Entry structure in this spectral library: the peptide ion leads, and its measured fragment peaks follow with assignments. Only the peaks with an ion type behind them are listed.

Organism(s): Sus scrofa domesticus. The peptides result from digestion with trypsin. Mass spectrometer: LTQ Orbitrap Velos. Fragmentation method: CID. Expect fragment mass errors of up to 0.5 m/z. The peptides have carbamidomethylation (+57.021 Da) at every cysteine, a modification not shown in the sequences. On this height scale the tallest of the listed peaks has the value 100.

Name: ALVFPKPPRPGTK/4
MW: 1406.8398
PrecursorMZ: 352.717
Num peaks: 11
120.1 3 immonium F
129.2 4 y1-H2O
157.2 45 a2
185.1 22 b2
219.1 11 y6 3+
377.0 11 y7 2+
408.8 100 y11 3+
440.9 2 y8 2+
446.4 13 y12 3+
489.5 45 y9 2+
563.1 8 y10 2+
Confidence: almost certain

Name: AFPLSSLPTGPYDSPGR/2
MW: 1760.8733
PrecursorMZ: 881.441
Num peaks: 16
298.2 6 b3-H2O
329.3 2 y3
401.2 10 a4
498.4 4 b5-H2O
698.5 19 b7-H2O
716.5 5 b7
772.6 14 y15 2+
791.5 7 y7
813.7 3 b8
848.4 7 y8
914.7 16 b9
1028.6 5 y10-H2O
1029.6 11 y10-NH3
1046.7 100 y10
1047.6 37 y10 isotope
1246.8 3 y12
Confidence: almost certain